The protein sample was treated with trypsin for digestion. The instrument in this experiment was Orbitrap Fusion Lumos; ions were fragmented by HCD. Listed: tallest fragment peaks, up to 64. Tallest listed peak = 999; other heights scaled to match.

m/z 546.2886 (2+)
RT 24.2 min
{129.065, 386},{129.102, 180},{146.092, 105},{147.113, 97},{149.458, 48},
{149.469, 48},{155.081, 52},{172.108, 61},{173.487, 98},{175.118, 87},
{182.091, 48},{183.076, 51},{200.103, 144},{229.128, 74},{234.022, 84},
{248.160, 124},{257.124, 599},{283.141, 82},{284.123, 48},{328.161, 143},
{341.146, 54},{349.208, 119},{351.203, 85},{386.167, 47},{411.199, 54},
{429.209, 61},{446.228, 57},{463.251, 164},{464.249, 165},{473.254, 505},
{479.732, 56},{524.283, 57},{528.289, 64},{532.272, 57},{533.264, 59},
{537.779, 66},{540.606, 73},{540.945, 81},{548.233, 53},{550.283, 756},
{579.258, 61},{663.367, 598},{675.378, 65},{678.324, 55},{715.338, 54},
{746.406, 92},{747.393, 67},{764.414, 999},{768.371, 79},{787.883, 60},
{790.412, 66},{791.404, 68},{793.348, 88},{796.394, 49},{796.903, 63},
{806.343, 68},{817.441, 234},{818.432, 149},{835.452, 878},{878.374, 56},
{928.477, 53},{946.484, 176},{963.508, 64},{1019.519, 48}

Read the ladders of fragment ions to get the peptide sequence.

Given a precursor m/z of 546.2886 and a charge of 2+, the neutral mass equals 1090.563 Da.

y ladder (C-terminus first), start = water + proton (19.018):
y1 147.113: +128.095 = K
y2 248.160: +101.047 = T
y3 349.208: +101.048 = T
y4 463.251: +114.043 = N
y5 550.283: +87.032 = S
y6 663.367: +113.084 = L/I
y7 764.414: +101.047 = T
y8 835.452: +71.038 = A
y9 963.508: +128.056 = Q
Between the last y ion and the whole peptide (MH+): 128.06 = a gap that fits Q, or A + G (order open)

b series, read from the N-terminus, starting from a proton (1.007):
b ion 129.065: +128.058 = a gap that fits Q, or A + G (order open)
b ion 257.124: +128.059 = Q
b ion 328.161: +71.037 = A
b ion 429.209: +101.048 = T

So far the sequence reads [128.058]QATLSNTTK, with masses in place of the unread parts. Read L as L or I.

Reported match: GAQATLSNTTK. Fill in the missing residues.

GA accounts for the 128.058 gap (calc. 128.059).
The peptide's calculated mass is 1090.562 Da.

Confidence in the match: almost certain, 99%
What each peak is: 147.113 (y1), 248.160 (y2), 349.208 (y3), 463.251 (y4), 550.283 (y5), 663.367 (y6), 764.414 (y7), 835.452 (y8), 963.508 (y9), 129.065 (b2), 257.124 (b3), 328.161 (b4), 429.209 (b5), 129.102 (y1-H2O), 446.228 (y4-NH3), 532.272 (y5-H2O), 746.406 (y7-H2O), 747.393 (y7-NH3), 817.441 (y8-H2O), 818.432 (y8-NH3), 946.484 (y9-NH3), 473.254 (y9-H2O 2+), 411.199 (b5-H2O), 524.283 (b6-H2O), 229.128 (a3), 537.779 (precursor-NH3 2+), 172.108 (AQ-CO internal), 200.103 (AQ internal)